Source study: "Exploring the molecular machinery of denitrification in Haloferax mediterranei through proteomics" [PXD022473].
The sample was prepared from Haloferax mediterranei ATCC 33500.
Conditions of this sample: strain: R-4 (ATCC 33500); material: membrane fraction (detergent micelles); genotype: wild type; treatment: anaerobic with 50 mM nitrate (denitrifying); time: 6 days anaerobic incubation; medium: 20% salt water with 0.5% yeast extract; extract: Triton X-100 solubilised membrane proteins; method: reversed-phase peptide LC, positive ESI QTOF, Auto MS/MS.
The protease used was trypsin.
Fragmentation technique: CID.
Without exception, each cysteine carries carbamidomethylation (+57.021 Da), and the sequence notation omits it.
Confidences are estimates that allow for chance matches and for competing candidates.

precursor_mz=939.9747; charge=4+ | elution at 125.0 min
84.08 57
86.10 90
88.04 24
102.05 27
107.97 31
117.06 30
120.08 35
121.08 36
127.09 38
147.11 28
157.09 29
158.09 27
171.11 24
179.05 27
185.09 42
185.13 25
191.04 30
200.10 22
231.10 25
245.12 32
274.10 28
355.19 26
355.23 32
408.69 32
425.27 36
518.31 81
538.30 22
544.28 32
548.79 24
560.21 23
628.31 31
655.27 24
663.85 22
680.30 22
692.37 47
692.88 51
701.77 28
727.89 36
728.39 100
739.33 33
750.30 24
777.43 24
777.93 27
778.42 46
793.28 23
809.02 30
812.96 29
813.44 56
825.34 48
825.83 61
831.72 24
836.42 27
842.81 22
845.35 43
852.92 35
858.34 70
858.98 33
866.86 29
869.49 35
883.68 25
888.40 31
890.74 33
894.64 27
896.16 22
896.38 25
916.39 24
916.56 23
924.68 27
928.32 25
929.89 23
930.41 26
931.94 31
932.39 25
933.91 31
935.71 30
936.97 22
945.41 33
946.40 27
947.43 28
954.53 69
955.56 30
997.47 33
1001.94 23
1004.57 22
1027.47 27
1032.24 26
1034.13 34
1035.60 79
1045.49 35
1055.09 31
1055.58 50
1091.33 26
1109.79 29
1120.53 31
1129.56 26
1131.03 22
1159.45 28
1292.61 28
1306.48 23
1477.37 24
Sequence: NALDHCGFDEFGDK[Carbamyl]TVGLLAVAGGSFPVTALEHLR, probability 20%; else [Carbamyl]-NALDHCGFDEFGDKTVGLLAVAGGSFPVTALEHLR, probability 10%
Precursor neutral mass: 3755.870 Da
Explained peaks for the first candidate: imm L/I at 86.10, imm E at 102.05, imm F at 120.08, a2 at 158.09, y3 at 425.27, y9(2+) at 518.31, y12(2+) at 663.85, y13(2+) at 692.37, y14(2+) at 727.89, b7-H2O at 750.30, y15(2+) at 777.43, b14(2+) at 825.34, b14(2+) 13C at 825.83, b15-H2O(2+) at 866.86, y17(2+) at 869.49, b16-H2O(2+) at 916.39, p-NH3(4+) at 935.71, b17-NH3(2+) at 945.41, y19(2+) at 954.53, b18-NH3(2+) at 1001.94, y9 at 1035.60, b10 at 1159.45